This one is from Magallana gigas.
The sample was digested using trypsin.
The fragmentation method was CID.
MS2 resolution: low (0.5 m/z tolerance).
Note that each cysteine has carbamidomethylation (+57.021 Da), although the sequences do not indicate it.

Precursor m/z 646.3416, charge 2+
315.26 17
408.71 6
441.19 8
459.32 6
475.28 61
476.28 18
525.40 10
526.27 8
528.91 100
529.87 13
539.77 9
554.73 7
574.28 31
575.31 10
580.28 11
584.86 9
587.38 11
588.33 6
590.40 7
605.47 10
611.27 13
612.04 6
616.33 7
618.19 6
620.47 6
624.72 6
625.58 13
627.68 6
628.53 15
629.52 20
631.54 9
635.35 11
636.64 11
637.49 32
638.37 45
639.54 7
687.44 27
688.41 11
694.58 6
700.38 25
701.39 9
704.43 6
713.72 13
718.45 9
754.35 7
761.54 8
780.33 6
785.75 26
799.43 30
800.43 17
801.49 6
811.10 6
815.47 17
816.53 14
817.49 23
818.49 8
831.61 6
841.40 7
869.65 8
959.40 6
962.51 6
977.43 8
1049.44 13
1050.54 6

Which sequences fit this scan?
ELSFQLVCPAK
Certainty: 0.99
Lower-ranked matches: -

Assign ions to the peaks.
mz,ion
315.26,y3 +PAK
475.28,y4 +C
574.28,y5 +V
687.44,y6 +L
815.47,y7 +Q
962.51,y8 +F
1049.44,y9 +S
525.40,y9^2
605.47,b5
718.45,b6 +L
817.49,b7 +V
977.43,b8 +C
459.32,b4-H2O
587.38,b5-H2O
700.38,b6-H2O
799.43,b7-H2O
637.49,prec-H2O^2
476.28,y4 13C
575.31,y5 13C
688.41,y6 13C
818.49,b7 13C
1050.54,y9 13C

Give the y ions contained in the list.
y3, y4, y5, y6, y7, y8 and y9.

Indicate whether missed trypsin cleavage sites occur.
Zero missed sites.

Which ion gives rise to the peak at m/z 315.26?
The signal at m/z 315.26 is annotated y3: the last 3 residues (PAK), charge 1+.